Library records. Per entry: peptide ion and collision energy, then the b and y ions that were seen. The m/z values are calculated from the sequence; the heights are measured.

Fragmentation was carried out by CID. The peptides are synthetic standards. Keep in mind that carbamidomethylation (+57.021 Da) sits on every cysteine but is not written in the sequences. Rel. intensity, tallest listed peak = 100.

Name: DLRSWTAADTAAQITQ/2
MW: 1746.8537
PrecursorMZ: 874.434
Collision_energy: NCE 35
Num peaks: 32
248.124 2 y2
361.208 8 y3
385.219 5 b3
472.251 2 b4
489.267 10 y4
560.304 18 y5
594.786 5 b11++
630.304 10 b12++
631.341 10 y6
658.331 15 b5
694.334 20 b13++
732.389 15 y7
750.876 45 b14++
759.378 18 b6
760.379 12 y14++
801.400 100 b15++
816.921 18 y15++
830.416 25 b7
847.416 20 y8
901.453 30 b8
918.453 10 y9
989.490 10 y10
1016.480 18 b9
1090.537 10 y11
1117.527 20 b10
1188.564 32 b11
1259.601 27 b12
1276.617 2 y12
1363.649 5 y13
1387.660 25 b13
1500.744 45 b14
1601.792 10 b15

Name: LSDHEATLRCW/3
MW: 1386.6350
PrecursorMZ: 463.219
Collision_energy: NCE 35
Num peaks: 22
201.123 4 b2
205.097 3 y1
291.630 2 b5++
317.660 4 y4++
327.148 3 b6++
365.128 5 y2
368.184 5 y5++
377.672 5 b7++
434.214 1 b8++
453.209 2 b4
512.265 12 b9++
521.229 22 y3
536.753 5 y8++
582.252 1 b5
592.280 29 b10++
594.267 47 y9++
634.313 24 y4
637.783 100 y10++
653.289 5 b6
735.361 9 y5
754.337 5 b7
806.398 3 y6

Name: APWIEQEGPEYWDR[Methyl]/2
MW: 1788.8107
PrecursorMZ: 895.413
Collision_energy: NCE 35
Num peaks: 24
304.162 3 y2
355.176 13 b3
468.261 9 b4
490.241 13 y3
597.303 18 b5
653.304 16 y4
661.786 2 y10++
725.362 13 b6
782.347 3 y5
811.368 28 y12++
854.404 38 b7
859.894 23 y13++
879.400 37 y6
911.426 9 b8
936.421 100 y7
1065.464 39 y8
1137.521 5 b10
1193.522 32 y9
1300.584 7 b11
1322.565 36 y10
1435.649 19 y11
1486.664 3 b12
1601.691 6 b13
1621.728 5 y12